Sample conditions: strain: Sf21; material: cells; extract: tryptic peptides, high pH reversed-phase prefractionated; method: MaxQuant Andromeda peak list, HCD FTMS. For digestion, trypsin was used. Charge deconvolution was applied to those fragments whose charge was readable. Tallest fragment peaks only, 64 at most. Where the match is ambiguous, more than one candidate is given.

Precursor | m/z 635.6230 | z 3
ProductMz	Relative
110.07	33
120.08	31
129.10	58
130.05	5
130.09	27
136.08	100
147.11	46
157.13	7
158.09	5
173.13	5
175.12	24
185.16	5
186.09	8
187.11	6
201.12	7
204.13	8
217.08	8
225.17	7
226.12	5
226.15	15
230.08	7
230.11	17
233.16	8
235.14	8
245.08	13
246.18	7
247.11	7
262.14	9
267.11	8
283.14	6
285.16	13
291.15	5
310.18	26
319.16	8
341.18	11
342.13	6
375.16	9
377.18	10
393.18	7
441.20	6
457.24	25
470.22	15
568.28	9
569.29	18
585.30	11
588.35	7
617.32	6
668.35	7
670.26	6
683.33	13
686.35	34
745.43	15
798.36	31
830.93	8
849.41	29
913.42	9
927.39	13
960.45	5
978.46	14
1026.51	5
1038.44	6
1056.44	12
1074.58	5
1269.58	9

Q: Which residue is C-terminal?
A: The residue is lysine (K).

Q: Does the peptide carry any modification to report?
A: Yep: deamidation on N3.

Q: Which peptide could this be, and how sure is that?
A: KPN[Deamidated]EVNDEEYTQFYK (98%)

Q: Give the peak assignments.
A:
120.08  Imm-F
129.10  y1-H2O
130.09  y1-NH3
136.08  Imm-Y
147.11  y1
217.08  internal-N[Deamidated]E-CO
226.15  b2
230.08  internal-ND
230.11  internal-TQ
245.08  internal-N[Deamidated]E
310.18  y2
341.18  b3
342.13  internal-PN[Deamidated]E
375.16  internal-YTQ-H2O
377.18  internal-TQF
393.18  internal-YTQ
457.24  y3
470.22  b4
568.28  y4-NH3
569.29  b5
585.30  y4
683.33  b6
686.35  y5
798.36  b7
849.41  y6
927.39  b8
960.45  y7-H2O
978.46  y7
1038.44  b9-H2O
1056.44  b9

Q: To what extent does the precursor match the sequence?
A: The expected m/z is 635.6231, making the error -0.2 ppm.

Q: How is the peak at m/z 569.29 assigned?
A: That's b5 at m/z 569.29, in other words the first 5 residues (KPNEV), charge 1+.